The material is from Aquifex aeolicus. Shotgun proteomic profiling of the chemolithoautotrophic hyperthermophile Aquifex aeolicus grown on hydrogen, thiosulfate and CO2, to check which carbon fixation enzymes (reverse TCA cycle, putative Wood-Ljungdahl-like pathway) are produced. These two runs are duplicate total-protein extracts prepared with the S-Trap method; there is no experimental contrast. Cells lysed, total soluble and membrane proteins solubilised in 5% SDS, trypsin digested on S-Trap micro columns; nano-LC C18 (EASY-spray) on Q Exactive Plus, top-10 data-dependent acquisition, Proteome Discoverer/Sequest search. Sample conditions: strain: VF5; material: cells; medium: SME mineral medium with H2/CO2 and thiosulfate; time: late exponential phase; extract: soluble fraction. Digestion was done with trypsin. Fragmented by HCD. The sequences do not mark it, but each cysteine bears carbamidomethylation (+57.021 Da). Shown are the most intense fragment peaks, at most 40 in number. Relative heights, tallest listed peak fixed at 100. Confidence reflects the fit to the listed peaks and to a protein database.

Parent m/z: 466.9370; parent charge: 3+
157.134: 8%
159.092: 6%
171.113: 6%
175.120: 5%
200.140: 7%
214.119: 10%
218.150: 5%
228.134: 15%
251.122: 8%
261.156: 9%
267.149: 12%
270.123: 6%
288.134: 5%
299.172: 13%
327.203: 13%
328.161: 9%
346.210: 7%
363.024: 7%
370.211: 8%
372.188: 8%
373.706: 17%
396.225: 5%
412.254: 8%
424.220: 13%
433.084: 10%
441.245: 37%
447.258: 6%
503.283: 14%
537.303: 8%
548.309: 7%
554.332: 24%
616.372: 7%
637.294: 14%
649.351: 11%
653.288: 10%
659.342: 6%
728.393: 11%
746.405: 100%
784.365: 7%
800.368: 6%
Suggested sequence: AAAINIVPTTTGAAK
ID confidence: confident
Modified residues: none
Mass error: +1.0 ppm
Matched intensity: 66%
Backbone bonds with an ion: 10 of 14
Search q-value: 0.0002
Source protein: Glyceraldehyde-3-phosphate dehydrogenase (gap, O67161)
Taxon: Aquifex aeolicus
Precursor neutral mass: 1397.789 Da
Residues whose order the peaks leave open: G12-A13, A14-K15
Peaks accounted for: y8 = 746.41; b5 = 441.25; b6 = 554.33; y8++ = 373.71; IN internal = 228.13; b4 = 327.20; AIN internal = 299.17; b5-NH3 = 424.22; y8-H2O = 728.39; y7 = 649.35; b3 = 214.12; AAIN internal = 370.21; AINI internal = 412.25; b6-NH3 = 537.30; y6 = 548.31; y2-H2O = 200.14; y4 = 346.21; y5 = 447.26; y2 = 218.15